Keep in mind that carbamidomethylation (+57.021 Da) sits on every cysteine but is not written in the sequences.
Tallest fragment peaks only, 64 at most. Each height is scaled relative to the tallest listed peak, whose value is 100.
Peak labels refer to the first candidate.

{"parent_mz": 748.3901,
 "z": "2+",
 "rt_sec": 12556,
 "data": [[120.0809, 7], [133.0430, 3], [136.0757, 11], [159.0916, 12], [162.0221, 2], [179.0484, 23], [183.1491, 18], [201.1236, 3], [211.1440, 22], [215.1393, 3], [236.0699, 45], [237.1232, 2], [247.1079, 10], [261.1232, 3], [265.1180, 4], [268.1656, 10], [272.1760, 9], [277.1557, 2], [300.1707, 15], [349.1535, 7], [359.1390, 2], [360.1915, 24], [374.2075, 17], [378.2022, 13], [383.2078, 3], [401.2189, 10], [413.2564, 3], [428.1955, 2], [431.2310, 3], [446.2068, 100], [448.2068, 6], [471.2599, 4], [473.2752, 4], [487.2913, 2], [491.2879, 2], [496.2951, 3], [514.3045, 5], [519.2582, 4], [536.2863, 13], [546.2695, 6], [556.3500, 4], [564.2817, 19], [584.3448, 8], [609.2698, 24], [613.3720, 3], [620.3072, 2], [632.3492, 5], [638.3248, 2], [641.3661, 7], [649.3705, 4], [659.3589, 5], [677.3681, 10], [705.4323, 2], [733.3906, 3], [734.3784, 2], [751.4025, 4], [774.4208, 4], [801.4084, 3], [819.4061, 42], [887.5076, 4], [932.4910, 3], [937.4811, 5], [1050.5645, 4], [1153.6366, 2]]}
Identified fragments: 446.2068 y4, 236.0699 y2, 819.4061 y7, 360.1915 b3-H2O, 609.2698 y5, 179.0484 y1, 211.1440 internal IP, 564.2817 b4, 183.1491 internal IP-CO, 374.2075 internal PLY, 300.1707 internal LW, 536.2863 a4, 378.2022 b3, 159.0916 imm(W), 136.0757 imm(Y), 247.1079 b2-H2O, 677.3681 b5, 268.1656 internal PLG, 401.2189 internal TLW, 272.1760 internal LW-CO, 584.3448 internal PLYPL, 349.1535 y3, 641.3661 internal PLYPLG, 546.2695 b4-H2O, 514.3045 internal TLWI, 659.3589 b5-H2O, 1050.5645 b8, 265.1180 b2, 649.3705 a5, 774.4208 b6, 887.5076 b7, 471.2599 internal PLYP, 932.4910 y8, 215.1393 internal TL, 133.0430 imm(C(cam)), 413.2564 internal LWI, 261.1232 internal YP, 431.2310 internal YPLG, 383.2078 internal TLW-H2O, 428.1955 y4-H2O, 277.1557 internal LY, 237.1232 a2, 487.2913 internal IPLY
Assignment: YTLWIPLYPLGC
Confidence: very high, 99%
Modifications: only the fixed ones | Molecular formula: C74H106N14O17S | Error: +5.0 ppm | Share of listed intensity explained: 88% | Backbone bonds with an ion: 10 of 11 | Species: Homo sapiens | Precursor neutral mass: 1494.766 Da

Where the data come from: Origin (species): Homo sapiens. Recorded for this sample: material: prostate tissue, FFPE radical prostatectomy; extract: whole cell protein extract, FASP digest; method: super-SILAC spike-in, SAX fractionation, Q Exactive. For these spectra the fragmentation method was HCD.